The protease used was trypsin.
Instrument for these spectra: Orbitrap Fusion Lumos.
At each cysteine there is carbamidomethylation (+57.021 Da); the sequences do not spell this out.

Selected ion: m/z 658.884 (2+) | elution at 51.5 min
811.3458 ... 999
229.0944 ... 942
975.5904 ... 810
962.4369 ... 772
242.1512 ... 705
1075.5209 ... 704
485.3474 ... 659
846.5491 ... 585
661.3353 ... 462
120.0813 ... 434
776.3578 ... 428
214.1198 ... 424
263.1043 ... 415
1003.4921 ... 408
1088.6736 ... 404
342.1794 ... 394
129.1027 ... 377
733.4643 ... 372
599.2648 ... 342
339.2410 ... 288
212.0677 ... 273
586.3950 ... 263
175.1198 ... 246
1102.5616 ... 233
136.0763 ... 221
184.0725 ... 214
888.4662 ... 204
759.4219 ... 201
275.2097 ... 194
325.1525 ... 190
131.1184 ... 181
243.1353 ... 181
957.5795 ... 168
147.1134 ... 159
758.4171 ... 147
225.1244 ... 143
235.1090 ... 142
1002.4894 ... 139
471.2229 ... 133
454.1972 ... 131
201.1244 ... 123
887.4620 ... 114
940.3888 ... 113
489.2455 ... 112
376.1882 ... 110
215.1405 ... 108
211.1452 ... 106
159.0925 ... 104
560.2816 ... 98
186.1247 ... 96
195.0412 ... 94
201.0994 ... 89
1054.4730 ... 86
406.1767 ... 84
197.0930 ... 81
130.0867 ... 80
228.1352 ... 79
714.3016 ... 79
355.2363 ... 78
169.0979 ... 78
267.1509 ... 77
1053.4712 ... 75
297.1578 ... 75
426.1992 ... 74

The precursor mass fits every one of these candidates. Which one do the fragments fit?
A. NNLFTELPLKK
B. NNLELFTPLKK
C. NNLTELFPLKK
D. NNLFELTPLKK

B
A count of matched b and y ions gives 8 for A, 11 for B, 7 for C and 9 for D.

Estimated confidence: confident
Ion assignments: {"229.0944": "b2", "975.5904": "y8", "485.3474": "y4", "846.5491": "y7", "120.0813": "F immonium", "1088.6736": "y9", "342.1794": "b3", "129.1027": "y1-18", "733.4643": "y6", "339.2410": "int(PLK)", "212.0677": "b2-17", "586.3950": "y5", "275.2097": "y2", "325.1525": "b3-17", "957.5795": "y8-18", "147.1134": "y1", "471.2229": "b4", "454.1972": "b4-17", "201.0994": "a2", "130.0867": "y1-17"}
Likely co-fragmented peptide: LQIWDTAGQER (2+), giving y1 175.1198, b2 242.1512, b3 355.2363, y4 489.2455, y5 560.2816, y7 776.3578, y8 962.4369, y9 1075.5209